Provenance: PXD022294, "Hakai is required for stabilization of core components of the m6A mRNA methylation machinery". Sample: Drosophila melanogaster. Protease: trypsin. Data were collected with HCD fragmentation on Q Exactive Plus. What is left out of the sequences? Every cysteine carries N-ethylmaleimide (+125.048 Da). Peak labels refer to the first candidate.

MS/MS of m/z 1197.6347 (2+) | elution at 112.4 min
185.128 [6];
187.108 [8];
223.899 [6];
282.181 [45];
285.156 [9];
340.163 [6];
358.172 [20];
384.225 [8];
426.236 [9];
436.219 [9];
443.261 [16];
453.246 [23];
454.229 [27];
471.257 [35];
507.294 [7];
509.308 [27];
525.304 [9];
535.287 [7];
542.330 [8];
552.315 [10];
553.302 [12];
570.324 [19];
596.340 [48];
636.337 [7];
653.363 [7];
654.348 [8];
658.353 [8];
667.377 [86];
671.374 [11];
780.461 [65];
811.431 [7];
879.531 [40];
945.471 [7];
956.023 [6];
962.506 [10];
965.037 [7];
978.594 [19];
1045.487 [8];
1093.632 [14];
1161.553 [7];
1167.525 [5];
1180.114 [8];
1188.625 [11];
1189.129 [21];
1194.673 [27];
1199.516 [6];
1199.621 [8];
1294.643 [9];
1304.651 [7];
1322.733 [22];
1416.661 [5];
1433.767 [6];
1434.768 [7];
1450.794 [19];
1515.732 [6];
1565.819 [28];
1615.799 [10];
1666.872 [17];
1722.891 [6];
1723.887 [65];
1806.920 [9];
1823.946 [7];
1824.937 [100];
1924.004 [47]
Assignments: [(185.128, "y1 +R(+10)"), (282.181, "y2 +P"), (509.308, "y5 +GGL"), (596.340, "y6 +S"), (667.377, "y7 +A"), (780.461, "y8 +I"), (879.531, "y9 +V"), (978.594, "y10 +V"), (1093.632, "y11 +D"), (1194.673, "y12 +T"), (1322.733, "y13 +Q"), (1450.794, "y14 +Q"), (1565.819, "y15 +D"), (1666.872, "y16 +T"), (1723.887, "y17 +G"), (1824.937, "y18 +T"), (1924.004, "y19 +V"), (962.506, "y19 2+"), (187.108, "b2 +SV"), (358.172, "b4 +GN"), (471.257, "b5 +I"), (570.324, "b6 +V"), (671.374, "b7 +T"), (1416.661, "b14"), (1515.732, "b15 +V"), (1433.767, "y14-NH3"), (1806.920, "y18-H2O"), (340.163, "b4-H2O"), (453.246, "b5-H2O"), (454.229, "b5-NH3"), (552.315, "b6-H2O"), (553.302, "b6-NH3"), (653.363, "b7-H2O"), (654.348, "b7-NH3"), (811.431, "b9-H2O"), (443.261, "a5"), (542.330, "a6"), (1188.625, "p-H2O 2+"), (1189.129, "p-NH3 2+"), (285.156, "internal GNI"), (384.225, "internal VGNI"), (1434.768, "y14-NH3 iso1")]
Likeliest peptide: SVGNIVTGTDQQTDVVIASGGLPR(+10)
Probability: 0.99
Mods: a heavy SILAC label on R24; Chemical formula: C94[13C]6H170N26[15N]4O37; Calculated monoisotopic mass: 2393.2426 Da; Bonds covered: 19 of 23; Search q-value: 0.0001; Source protein: Importin subunit alpha (Pen, P52295); Protein positions: 305-328; Organism: Drosophila melanogaster; Precursor neutral mass: 2393.255 Da